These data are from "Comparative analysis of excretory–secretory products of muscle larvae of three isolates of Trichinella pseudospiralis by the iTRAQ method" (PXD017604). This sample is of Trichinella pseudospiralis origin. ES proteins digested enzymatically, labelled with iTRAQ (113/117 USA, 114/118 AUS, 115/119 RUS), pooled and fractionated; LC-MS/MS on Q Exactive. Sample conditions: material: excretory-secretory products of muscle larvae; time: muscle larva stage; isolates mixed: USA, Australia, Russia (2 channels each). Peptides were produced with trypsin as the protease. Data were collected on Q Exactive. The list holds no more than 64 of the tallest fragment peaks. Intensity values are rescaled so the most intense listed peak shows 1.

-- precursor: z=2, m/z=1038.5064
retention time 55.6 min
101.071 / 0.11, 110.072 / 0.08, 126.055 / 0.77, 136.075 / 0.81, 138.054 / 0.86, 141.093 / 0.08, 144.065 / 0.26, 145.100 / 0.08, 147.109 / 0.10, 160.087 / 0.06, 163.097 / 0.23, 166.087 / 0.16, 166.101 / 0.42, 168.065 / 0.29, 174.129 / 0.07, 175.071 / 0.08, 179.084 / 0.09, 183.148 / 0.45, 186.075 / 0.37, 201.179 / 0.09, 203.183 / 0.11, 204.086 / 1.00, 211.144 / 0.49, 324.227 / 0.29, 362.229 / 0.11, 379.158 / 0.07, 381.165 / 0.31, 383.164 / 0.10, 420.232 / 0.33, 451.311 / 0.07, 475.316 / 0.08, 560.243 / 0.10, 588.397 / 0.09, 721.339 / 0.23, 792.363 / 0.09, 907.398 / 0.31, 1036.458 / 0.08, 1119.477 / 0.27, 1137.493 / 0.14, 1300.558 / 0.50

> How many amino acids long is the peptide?
Residues: 15.

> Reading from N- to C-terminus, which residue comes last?
Phenylalanine, symbol F.

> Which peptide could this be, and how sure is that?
{"(itraq8)-DWDADETYPLLISSF": "confident, 99%"}

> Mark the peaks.
imm. Y (136.08) | y1 (166.09) | int(PLL) (324.23) | b1 (420.23) | b3 (721.34) | b4 (792.36) | b5 (907.40) | b6 (1036.46) | b7-18 (1119.48) | b7 (1137.49) | b8 (1300.56)

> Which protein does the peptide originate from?
Snake venom 5'-nucleotidase (T4D_16498, A0A0V1FTI9), residues 1008 to 1022; it is shared, with other genes numbering 2.